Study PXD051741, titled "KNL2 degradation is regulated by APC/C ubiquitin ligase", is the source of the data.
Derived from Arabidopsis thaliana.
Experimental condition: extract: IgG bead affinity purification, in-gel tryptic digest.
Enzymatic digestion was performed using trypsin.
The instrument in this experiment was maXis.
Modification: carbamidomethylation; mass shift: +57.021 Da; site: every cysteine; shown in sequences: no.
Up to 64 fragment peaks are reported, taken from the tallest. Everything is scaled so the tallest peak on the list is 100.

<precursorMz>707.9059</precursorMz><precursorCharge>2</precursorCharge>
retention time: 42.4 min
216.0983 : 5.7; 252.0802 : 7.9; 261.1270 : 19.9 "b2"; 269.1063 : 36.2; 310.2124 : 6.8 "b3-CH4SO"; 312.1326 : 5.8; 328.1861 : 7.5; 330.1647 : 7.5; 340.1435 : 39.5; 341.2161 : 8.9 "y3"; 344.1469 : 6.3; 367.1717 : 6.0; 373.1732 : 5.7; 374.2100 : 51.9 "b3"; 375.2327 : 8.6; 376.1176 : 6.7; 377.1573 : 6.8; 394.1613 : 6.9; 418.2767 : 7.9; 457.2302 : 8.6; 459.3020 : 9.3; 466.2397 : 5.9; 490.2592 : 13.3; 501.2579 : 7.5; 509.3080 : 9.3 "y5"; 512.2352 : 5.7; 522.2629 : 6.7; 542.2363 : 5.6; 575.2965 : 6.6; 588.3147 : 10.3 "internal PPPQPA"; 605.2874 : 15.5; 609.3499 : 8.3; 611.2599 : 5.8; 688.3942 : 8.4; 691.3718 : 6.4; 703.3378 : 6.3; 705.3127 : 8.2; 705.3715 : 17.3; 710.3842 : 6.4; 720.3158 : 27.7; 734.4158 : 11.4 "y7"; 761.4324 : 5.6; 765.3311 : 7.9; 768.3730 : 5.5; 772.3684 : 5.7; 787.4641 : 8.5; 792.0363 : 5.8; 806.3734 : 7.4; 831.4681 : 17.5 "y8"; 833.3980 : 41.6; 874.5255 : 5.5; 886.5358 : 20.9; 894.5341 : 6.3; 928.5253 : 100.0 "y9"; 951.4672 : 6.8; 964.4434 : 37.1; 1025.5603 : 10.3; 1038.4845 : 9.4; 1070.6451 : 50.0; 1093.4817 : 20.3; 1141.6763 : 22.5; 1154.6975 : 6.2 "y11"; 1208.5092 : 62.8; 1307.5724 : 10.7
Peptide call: LM(+15.99)LLPPPQPAPPK
Confidence: strong
Precursor mass error: -5.8 ppm
Explained intensity: 26%
Backbone bonds with an ion: 7 of 12
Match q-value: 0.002
Order not fixed by the main ion series: L1-M2, P7-Q8, P9-A10, P11-K13